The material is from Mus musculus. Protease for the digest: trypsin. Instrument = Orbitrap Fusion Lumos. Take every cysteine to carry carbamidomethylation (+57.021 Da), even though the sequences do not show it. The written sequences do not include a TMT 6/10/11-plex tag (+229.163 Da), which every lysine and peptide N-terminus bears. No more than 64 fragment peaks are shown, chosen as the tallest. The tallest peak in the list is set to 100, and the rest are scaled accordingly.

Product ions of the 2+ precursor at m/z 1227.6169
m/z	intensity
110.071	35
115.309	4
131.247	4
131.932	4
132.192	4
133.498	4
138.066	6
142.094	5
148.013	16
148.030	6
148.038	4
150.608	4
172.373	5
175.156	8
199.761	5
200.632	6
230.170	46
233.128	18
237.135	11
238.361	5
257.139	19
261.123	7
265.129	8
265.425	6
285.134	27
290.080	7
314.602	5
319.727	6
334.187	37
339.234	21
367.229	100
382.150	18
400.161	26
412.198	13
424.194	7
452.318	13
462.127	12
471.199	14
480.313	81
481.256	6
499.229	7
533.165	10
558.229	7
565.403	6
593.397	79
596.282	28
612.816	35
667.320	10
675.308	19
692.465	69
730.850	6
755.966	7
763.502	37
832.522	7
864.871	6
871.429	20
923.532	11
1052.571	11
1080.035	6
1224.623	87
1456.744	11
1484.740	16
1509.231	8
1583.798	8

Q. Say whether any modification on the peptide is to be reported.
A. Yes, it is modified: deamidation on N9.

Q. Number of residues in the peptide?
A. Residue count: 20.

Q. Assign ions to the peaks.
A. 110.071 [immonium H], 230.170 [cleaved tag], 233.128 [PY-CO internal], 237.135 [VH internal], 257.139 [HF-CO internal], 261.123 [PY internal], 285.134 [HF internal], 290.080 [CE internal], 334.187 [PVH internal], 339.234 [a1], 367.229 [b1], 400.161 [HFD internal], 452.318 [a2], 462.127 [CEGN(deam) internal], 471.199 [HFDA internal], 480.313 [b2], 481.256 [PVHF internal], 499.229 [VHFD internal], 565.403 [a3], 593.397 [b3], 596.282 [PVHFD internal], 667.320 [PVHFDA internal], 675.308 [y6], 692.465 [b4], 763.502 [b5], 871.429 [y8], 923.532 [b6], 1052.571 [b7], 1224.623 [b9], 1456.744 [a11], 1484.740 [b11], 1583.798 [b12]

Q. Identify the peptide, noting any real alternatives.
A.
1. HIIVACEGN(deam)PYVPVHFDASV [very likely]

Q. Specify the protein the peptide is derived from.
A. Ribonuclease pancreatic (RNASE1, P61823, Bos taurus), residues 131 to 150.